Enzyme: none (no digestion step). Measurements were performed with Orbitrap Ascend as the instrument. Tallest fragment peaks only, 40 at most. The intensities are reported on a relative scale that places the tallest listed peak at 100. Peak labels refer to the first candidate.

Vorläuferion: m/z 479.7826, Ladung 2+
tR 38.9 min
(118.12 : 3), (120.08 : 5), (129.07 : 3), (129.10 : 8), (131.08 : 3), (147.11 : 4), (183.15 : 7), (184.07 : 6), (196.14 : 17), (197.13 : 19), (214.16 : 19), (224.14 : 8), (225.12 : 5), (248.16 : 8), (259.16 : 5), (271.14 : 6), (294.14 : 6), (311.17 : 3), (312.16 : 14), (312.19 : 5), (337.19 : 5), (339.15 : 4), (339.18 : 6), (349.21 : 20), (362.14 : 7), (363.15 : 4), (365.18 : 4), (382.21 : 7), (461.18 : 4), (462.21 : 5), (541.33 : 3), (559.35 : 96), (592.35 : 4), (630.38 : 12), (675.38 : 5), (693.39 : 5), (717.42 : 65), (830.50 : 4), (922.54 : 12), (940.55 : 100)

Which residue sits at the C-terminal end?
Lysine, symbol K.

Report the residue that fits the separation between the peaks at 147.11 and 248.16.
The step is 101.05; threonine (T) has residue mass 101.05 and matches it.

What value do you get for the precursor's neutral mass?
The neutral mass is 957.551 Da, from (m/z − 1.00728) × 2.

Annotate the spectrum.
y1+ = 147.11, y2+ = 248.16, y3+ = 349.21, y5+ = 559.35, y6+ = 630.38, y7+ = 717.42, y8+ = 830.50, y1-H2O+ = 129.10, y5-H2O+ = 541.33, b2-H2O+ = 224.14, b2-NH3+ = 225.12, b3-H2O+ = 311.17, b3-NH3+ = 312.16, b4-H2O+ = 382.21, b6-H2O+ = 592.35, b7-H2O+ = 693.39, a2+ = 214.16, int PIT = 312.19

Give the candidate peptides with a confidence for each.
1. QLSAPITTK | 99%

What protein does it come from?
MYND-type zinc finger-containing chromatin reader ZMYND8 (ZMYND8, Q9ULU4), residues 497 to 505.

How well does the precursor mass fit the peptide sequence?
Calc. m/z 479.7820, error +1.2 ppm.

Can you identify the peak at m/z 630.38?
Peak m/z 630.38 -> y6+: the last 6 residues (APITTK), charge 1+.